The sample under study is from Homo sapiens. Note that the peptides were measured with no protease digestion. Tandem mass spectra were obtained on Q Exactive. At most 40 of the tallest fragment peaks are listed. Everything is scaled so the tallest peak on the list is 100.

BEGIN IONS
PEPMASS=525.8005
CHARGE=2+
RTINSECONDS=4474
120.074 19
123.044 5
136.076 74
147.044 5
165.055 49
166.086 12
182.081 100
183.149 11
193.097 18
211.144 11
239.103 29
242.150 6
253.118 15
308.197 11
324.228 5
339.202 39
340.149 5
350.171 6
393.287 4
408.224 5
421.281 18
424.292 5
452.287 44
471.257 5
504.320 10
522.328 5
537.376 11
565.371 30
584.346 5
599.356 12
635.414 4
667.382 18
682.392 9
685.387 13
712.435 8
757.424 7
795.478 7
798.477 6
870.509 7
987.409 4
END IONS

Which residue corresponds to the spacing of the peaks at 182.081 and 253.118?
The gap comes to 71.037. The residue that fits is alanine (A), residue mass 71.037.

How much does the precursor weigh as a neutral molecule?
Using (m/z − 1.00728) × 2, the mass is 1049.586 Da.

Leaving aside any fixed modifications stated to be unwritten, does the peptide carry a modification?
No, none to report.

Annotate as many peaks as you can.
182.081 y1; 253.118 y2; 471.257 b4; 584.346 b5; 685.387 b6; 798.477 b7; 667.382 b6-H2O; 308.197 internal-PPL; 324.228 internal-PLI; 421.281 internal-PPLI; 522.328 internal-PPLIT; 635.414 internal-PPLITI; 136.076 imm Y

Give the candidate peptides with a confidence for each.
YPPLITIAY, 0.99